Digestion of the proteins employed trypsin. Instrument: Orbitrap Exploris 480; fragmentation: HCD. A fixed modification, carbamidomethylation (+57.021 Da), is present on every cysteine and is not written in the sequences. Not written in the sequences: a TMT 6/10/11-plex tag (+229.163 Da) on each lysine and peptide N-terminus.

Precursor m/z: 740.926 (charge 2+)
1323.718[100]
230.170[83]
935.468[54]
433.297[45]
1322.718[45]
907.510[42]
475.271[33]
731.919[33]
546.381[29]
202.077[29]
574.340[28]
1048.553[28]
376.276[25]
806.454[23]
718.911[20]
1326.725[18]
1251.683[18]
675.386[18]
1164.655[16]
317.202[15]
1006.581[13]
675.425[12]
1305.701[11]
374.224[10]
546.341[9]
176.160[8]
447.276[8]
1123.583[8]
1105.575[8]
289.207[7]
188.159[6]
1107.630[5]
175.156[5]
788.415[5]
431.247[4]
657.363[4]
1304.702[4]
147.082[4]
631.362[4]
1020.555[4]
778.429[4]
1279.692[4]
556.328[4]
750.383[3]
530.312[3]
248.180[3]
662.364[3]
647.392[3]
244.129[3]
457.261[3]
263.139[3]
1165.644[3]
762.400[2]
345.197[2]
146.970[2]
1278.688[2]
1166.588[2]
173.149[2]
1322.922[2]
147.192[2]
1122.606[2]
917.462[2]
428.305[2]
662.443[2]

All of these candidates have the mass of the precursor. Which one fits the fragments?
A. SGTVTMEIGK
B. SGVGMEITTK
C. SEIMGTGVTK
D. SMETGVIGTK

A. Series b and y, matched ions: 16 for A, 7 for B, 4 for C and 4 for D.

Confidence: 99%
Interpreted peaks: tag ion 230.170, a1+ 289.207, b1+ 317.202, b2+ 374.224, y1+ 376.276, y2+ 433.297, a3+ 447.276, b3-H2O+ 457.261, b3+ 475.271, a4+ 546.341, y3+ 546.381, b4-H2O+ 556.328, b4+ 574.340, a5+ 647.392, b5+ 675.386, y4+ 675.425, parent-H2O++ 731.919, b6-H2O+ 788.415, y6+ 907.510, b7-H2O+ 917.462, b7+ 935.468, y7+ 1006.581, a8+ 1020.555, b8+ 1048.553, b9+ 1105.575, y8+ 1107.630, y9+ 1164.655